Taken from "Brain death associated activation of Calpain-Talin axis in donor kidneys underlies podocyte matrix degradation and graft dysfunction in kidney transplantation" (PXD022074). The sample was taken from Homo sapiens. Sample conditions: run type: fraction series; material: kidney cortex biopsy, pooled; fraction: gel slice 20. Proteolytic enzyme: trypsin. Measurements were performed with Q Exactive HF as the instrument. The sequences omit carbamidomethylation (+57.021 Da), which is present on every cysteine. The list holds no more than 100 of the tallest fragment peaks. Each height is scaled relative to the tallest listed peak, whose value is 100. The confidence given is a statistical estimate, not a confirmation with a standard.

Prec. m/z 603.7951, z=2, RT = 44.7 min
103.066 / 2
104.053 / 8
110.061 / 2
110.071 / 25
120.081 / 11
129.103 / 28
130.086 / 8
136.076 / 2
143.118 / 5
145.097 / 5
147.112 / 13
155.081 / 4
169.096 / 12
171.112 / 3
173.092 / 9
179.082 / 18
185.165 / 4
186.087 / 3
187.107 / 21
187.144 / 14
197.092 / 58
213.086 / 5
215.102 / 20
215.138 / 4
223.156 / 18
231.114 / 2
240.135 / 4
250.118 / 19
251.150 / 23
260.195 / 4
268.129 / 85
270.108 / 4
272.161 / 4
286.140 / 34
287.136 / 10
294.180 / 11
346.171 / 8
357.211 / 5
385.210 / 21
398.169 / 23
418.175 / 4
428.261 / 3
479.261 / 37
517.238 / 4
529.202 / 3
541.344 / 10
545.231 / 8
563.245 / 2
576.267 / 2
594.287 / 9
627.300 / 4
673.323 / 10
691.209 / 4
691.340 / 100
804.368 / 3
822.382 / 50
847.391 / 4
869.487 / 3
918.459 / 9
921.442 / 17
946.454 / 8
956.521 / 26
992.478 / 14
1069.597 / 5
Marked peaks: y1 = 147.112, y2 = 294.180, y4 = 479.261, y5 = 594.287, y6 = 691.340, y6++ = 346.171, y7 = 822.382, y8 = 921.442, y9 = 992.478, b2 = 215.102, b3 = 286.140, b4 = 385.210, y1-H2O = 129.103, y1-NH3 = 130.086, y6-H2O = 673.323, y7-H2O = 804.368, b2-H2O = 197.092, b3-H2O = 268.129, a2 = 187.107, a4 = 357.211, int AV-CO = 143.118, int TA-CO = 145.097, int TA-H2O = 155.081, int AV = 171.112, int TA = 173.092, int GQ = 186.087, int PD = 213.086, int VM = 231.114, int PDG = 270.108, int TAV = 272.161, int PDGQ = 398.169, int PDGQF = 545.231, immonium M = 104.053, immonium F = 120.081
Interpretation: (ac)-ATAVMPDGQFK (highly likely)
Modified residues: acetylation on the N-terminus; Elemental formula: C53H83N13O17S; Calculated monoisotopic mass: 1205.5751 Da; Precursor error: +0.5 ppm; Backbone bonds with an ion: 8 of 10; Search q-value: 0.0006; Protein match: Peroxiredoxin-1 (PRDX1, Q06830); Position in protein: 17-27; Protein's organism: Homo sapiens; Residues whose order the peaks leave open: A1-T2, G8-Q9